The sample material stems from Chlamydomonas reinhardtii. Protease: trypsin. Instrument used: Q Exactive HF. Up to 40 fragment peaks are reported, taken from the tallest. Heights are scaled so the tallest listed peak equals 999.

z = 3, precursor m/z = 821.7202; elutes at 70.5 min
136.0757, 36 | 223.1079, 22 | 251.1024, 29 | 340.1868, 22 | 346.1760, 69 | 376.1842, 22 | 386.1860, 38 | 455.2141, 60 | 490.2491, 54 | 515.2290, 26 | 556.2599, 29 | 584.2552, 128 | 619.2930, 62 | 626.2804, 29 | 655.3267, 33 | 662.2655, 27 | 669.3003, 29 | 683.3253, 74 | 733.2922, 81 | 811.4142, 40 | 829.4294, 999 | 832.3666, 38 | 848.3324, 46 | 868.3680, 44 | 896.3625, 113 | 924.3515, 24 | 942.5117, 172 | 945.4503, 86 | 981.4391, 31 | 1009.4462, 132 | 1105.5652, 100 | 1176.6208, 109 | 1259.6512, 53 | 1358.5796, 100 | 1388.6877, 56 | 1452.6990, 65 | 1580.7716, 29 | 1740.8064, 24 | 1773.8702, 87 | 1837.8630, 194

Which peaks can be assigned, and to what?
136.0757: imm(Y), 223.1079: a2, 251.1024: b2, 340.1868: internal PLE, 346.1760: b3-H2O, 376.1842: internal LFD, 386.1860: internal PC[Carbamidomethyl]K, 455.2141: internal PLED, 490.2491: y4, 515.2290: internal PC[Carbamidomethyl]KE, 584.2552: internal PLEDE, 619.2930: y5, 626.2804: b5, 662.2655: internal PC[Carbamidomethyl]KEM[Oxidation], 683.3253: internal PLEDEV, 811.4142: y7-H2O, 829.4294: y7, 942.5117: y8, 1105.5652: y9, 1176.6208: y10, 1259.6512: y11-CH4SO, 1358.5796: b11, 1388.6877: y12-CH4SO, 1452.6990: y12, 1580.7716: y13, 1740.8064: y14, 1773.8702: y15-CH4SO, 1837.8630: y15

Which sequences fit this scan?
YSLFDPC[Carbamidomethyl]KEM[Oxidation]AYIPLEDEVK
Confidence in the match: 98%
Alternatives: none

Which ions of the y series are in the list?
y4, y5, y7, y8, y9, y10, y12, y13, y14 and y15.

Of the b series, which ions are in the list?
b2, b5 and b11.

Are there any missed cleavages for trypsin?
1 (after K8).